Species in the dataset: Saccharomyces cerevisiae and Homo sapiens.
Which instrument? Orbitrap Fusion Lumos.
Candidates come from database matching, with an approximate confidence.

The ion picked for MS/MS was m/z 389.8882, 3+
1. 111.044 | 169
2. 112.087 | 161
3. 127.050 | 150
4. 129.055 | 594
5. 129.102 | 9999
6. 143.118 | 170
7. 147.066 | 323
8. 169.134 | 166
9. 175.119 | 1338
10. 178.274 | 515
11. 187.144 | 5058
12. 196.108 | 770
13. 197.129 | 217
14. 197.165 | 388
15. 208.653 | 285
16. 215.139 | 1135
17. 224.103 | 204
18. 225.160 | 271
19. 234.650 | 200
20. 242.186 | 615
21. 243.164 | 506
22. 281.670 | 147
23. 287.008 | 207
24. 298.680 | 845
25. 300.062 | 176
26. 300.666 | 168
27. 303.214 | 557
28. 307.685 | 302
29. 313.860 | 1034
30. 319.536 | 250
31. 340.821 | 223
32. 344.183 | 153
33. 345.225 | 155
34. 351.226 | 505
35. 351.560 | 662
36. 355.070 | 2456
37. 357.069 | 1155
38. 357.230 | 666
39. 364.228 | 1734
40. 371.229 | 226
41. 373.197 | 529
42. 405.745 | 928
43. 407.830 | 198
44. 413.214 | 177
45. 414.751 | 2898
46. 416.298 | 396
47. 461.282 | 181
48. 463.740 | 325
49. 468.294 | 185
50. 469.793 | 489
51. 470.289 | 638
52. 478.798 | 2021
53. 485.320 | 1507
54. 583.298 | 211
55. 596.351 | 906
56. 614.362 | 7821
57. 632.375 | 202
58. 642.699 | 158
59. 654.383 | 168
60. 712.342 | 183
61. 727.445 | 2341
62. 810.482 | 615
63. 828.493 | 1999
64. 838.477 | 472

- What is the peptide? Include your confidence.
  LKTLES[Phospho]LKR
Certainty: high, 99%

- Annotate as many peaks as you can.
  112.087 (immonium R-NH3); 175.119 (y1); 187.144 (TL-CO internal); 197.129 (TL-H2O internal); 208.653 (y3++); 215.139 (TL internal); 225.160 (b2-NH3); 242.186 (b2); 243.164 (y4-H3PO4++); 303.214 (y2); 307.685 (y5-H3PO4++); 344.183 (TLE internal); 357.230 (precursor-H3PO4+++); 364.228 (y6-H3PO4++); 413.214 (y6++); 414.751 (y7-H3PO4++); 416.298 (y3); 463.740 (y7++); 478.798 (y8-H3PO4++); 485.320 (y4-H3PO4); 583.298 (y4); 614.362 (y5-H3PO4); 654.383 (b6-H3PO4); 712.342 (y5); 727.445 (y6-H3PO4); 828.493 (y7-H3PO4)

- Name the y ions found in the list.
  y1, y2, y3, y4, y5, y6 and y7.

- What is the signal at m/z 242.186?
  Peak m/z 242.186 -> b2: the first 2 residues (LK), charge 1+.

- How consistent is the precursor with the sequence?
  By calculation the m/z is 389.8881, which means an error of +0.3 ppm.

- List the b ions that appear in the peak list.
  b2.